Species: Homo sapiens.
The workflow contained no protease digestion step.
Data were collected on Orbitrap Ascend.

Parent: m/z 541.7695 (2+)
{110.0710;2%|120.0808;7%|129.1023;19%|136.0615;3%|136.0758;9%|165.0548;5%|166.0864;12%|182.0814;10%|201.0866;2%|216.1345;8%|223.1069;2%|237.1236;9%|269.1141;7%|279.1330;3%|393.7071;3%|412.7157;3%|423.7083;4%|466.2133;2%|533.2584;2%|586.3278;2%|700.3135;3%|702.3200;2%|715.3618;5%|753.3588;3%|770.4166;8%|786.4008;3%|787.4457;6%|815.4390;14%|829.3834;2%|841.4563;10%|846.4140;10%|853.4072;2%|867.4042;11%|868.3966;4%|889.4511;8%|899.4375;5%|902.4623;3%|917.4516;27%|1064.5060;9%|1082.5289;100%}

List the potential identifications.
SKNKQEMAF [firm]

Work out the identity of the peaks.
Imm-F 120.0808
y1 166.0864
b2 216.1345
y2 237.1236
b7²⁺ 423.7083
p-NH3²⁺ 533.2584
b5 586.3278
y6 753.3588
b7-NH3 829.3834
b7 846.4140
y7 867.4042
a8 889.4511
b8-H2O 899.4375
b8 917.4516
p 1082.5289

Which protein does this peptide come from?
DNA topoisomerase 2-alpha (TOP2A, P11388), residues 581 to 589.

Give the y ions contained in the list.
y1, y2, y6 and y7.